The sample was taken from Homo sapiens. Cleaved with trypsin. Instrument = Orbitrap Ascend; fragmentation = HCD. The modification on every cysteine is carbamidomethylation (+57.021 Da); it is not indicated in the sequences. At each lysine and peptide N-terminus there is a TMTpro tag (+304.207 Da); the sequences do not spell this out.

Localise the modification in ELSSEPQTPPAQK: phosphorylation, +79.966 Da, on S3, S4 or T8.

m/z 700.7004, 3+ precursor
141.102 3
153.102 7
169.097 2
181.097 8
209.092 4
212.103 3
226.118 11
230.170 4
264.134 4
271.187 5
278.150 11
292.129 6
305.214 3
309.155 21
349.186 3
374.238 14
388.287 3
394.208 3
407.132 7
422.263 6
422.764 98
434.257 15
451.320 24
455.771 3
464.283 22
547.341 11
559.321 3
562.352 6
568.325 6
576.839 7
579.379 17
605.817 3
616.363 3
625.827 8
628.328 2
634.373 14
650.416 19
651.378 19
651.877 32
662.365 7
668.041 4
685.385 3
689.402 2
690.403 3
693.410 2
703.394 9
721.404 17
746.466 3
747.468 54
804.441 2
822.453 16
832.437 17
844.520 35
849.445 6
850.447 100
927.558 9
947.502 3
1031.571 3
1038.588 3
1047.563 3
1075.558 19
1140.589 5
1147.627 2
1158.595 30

The modification is on T8: ELSSEPQT[+79.9663]PPAQK. b4 at 721.404, b5 at 850.447 and b7 at 1075.558 can be explained by T8 but not by S4. For b4 at 721.404, b5 at 850.447 and b7 at 1075.558, T8 gives a match and placement on S3 gives none.

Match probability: 99%
Assignments:
y1 451.320
y2 579.379
y3 650.416
y4 747.468
y4^2 374.238
y5 844.520
y5^2 422.764
y8^2 625.827
b1 434.257
b2 547.341
b3 634.373
b4 721.404
b5 850.447
b6 947.502
b7 1075.558
y2-NH3 562.352
y6-H3PO4 927.558
y6-H3PO4^2 464.283
y8-H3PO4^2 576.839
b3-H2O 616.363
b4-H2O 703.394
b5-H2O 832.437
b8-H3PO4 1158.595
a4 693.410
a5 822.453
a7 1047.563
precursor-H3PO4^3 668.041
PA-CO internal 141.102
PA internal 169.097
PQ internal 226.118
PPAQ internal 394.208
PQT[+79.9663] internal 407.132
whole tag 305.214